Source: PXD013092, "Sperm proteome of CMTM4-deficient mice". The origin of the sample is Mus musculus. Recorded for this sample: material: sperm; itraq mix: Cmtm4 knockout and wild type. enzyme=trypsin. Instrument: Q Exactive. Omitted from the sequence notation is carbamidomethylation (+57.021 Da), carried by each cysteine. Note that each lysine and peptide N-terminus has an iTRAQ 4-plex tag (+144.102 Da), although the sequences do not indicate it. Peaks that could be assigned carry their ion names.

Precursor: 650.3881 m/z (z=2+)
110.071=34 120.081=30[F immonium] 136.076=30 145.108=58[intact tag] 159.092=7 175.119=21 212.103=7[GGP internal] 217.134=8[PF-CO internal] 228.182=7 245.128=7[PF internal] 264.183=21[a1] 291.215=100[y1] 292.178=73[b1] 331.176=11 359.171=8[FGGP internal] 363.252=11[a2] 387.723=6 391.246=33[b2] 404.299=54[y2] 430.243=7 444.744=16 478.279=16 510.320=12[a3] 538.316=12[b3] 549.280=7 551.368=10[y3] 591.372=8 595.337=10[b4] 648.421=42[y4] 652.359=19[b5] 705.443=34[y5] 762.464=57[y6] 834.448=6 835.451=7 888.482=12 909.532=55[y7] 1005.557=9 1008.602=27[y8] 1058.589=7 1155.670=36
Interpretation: FVFGGPFLK
Match confidence: 0.99
PTMs: only the fixed ones
Molecular formula: C61[13C]6H98N12[15N]2O12
Calculated mass: 1298.7631 Da
Precursor mass error: -1.1 ppm
Explained intensity: 73%
Bond coverage: 8 of 8
Protein's organism: Mus musculus
Order not fixed by the main ion series: none